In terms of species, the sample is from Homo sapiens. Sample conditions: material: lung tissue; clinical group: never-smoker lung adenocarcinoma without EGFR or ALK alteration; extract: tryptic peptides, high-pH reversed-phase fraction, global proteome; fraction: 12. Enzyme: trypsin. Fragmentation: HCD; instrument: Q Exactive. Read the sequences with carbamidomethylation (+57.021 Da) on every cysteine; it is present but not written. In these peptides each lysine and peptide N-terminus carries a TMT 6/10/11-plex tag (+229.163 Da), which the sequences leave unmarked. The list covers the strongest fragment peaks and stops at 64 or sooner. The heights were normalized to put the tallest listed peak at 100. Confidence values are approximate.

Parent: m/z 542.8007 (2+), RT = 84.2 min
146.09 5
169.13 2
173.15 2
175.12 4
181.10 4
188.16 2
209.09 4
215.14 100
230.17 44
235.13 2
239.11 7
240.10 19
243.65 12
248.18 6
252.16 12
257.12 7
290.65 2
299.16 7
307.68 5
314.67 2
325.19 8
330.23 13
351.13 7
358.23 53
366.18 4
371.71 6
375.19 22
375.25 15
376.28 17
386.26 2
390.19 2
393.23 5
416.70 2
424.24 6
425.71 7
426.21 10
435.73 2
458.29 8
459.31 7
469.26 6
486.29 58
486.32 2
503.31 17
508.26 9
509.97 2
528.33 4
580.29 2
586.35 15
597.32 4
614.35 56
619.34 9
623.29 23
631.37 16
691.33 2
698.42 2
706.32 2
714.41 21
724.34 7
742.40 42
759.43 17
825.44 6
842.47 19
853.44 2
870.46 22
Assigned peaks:
  215.14 y2
  230.17 tag ion
  257.12 int(QQ)
  325.19 y3-H2O
  330.23 a1
  358.23 b1
  458.29 a2
  469.26 b2-NH3
  486.29 b2
  586.35 a3
  597.32 b3-NH3
  614.35 b3
  714.41 a4
  742.40 b4
  842.47 a5
  853.44 b5-NH3
  870.46 b5
Sequences that fit: {"QQQQQPV": "good"}
Modified residues: only the fixed ones | Theoretical neutral mass: 1083.5876 Da | Matched intensity: 59% | Cleavages seen: 5 of 6 | Source protein: DNA-directed RNA polymerase I subunit RPA34 (POLR1G, O15446) | Residues: 504-510 | Species: Homo sapiens | Order not shown by the fragments: P6-V7